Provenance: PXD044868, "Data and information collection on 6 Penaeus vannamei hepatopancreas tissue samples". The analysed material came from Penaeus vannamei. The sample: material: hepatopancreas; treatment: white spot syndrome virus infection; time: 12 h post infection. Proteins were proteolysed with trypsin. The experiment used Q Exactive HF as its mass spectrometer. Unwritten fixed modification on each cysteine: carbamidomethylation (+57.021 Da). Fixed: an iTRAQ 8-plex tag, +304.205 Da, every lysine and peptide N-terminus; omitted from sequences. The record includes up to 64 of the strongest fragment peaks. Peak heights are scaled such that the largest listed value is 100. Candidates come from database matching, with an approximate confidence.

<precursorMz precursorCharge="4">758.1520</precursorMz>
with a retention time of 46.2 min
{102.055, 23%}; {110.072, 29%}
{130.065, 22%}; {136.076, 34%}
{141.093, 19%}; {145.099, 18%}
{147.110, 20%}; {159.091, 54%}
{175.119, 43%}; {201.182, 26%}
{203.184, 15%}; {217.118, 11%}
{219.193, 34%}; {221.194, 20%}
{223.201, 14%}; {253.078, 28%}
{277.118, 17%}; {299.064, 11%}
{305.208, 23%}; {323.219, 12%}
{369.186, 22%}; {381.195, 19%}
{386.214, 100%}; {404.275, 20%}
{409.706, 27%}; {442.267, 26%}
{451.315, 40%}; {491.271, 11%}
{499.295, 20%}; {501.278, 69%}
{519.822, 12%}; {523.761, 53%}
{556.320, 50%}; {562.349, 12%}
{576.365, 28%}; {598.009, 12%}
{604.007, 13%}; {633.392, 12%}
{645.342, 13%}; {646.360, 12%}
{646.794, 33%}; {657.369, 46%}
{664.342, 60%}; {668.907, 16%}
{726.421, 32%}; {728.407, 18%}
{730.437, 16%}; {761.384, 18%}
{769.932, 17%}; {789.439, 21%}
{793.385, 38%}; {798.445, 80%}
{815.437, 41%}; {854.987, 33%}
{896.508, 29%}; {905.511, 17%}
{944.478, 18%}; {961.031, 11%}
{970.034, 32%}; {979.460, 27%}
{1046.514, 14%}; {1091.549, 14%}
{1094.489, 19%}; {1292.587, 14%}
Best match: TKEALGGADSGLTEFESATGIPNR
Reliability: 0.99
Formula: C116[13C]14H213N35[15N]2O45; Theoretical neutral mass: 3028.5927 Da; Cleavages seen: 18 of 23; Measured neutral mass: 3028.579 Da
Ions assigned: 175.119 (y1+), 386.214 (y3+), 499.295 (y4+), 556.320 (y5+), 657.369 (y6+), 728.407 (y7+), 815.437 (y8+), 944.478 (y9+), 1091.549 (y10+), 519.822 (b4++), 576.365 (b5++), 633.392 (b7++), 668.907 (b8++), 726.421 (b9++), 769.932 (b10++), 798.445 (b11++), 854.987 (b12++), 905.511 (b13++), 970.034 (b14++), 369.186 (y3-NH3+), 789.439 (b11-H2O++), 896.508 (b13-H2O++), 961.031 (b14-H2O++), 277.118 (internal-EF), 562.349 (internal-KE), 102.055 (imm E)
Probable second peptide in the scan: HGFDGLDMDWEYPTQR, charge 3, m/z 757.68; its peaks: 501.278 (y4+), 646.360 (b3+), 664.342 (y5+), 761.384 (b4+), 793.385 (y6+), 979.460 (y7+), 1046.514 (b7+), 1094.489 (y8+), 1292.587 (b9+)